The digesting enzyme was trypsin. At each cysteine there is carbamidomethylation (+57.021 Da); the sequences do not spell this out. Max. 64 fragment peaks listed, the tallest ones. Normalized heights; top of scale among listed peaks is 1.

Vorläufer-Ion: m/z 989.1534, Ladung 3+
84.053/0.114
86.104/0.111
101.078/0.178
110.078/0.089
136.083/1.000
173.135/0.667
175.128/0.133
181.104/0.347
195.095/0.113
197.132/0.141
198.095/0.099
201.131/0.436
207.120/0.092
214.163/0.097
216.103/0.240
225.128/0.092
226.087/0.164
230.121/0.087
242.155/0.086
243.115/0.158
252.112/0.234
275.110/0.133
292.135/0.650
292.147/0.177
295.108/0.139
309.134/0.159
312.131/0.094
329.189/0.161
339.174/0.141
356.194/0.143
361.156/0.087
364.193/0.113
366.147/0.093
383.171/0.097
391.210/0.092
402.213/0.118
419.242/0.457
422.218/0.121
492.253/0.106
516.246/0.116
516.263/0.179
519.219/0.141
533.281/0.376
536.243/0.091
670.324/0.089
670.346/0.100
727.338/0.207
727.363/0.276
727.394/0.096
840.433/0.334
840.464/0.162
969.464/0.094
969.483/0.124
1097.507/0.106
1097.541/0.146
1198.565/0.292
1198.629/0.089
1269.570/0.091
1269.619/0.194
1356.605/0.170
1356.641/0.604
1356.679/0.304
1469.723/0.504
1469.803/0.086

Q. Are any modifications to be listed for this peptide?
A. Modifications to report: none.

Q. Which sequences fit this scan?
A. TVYQLNQSAYSQLLSATQELGHNPFR (99%)

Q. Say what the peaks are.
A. 419.242 [y3]; 533.281 [y4]; 670.346 [y5]; 727.363 [y6]; 840.433 [y7]; 969.483 [y8]; 1097.541 [y9]; 1198.565 [y10]; 1269.619 [y11]; 1356.679 [y12]; 1469.723 [y13]; 201.131 [b2]; 364.193 [b3]; 492.253 [b4]; 402.213 [y3-NH3]; 516.263 [y4-NH3]; 670.324 [y12-NH3++]; 173.135 [a2]; 309.134 [GHN internal]; 356.194 [QLN internal]; 422.218 [LGHN internal]

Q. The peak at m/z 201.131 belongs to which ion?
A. The peak at m/z 201.131 is the ion b2, which here means the first 2 residues (TV), charge 1+.

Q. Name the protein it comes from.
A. Putative Outer membrane protein (A0A6F8EKS1, Helicobacter pylori), residues 502 to 527.

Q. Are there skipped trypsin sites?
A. No missed sites.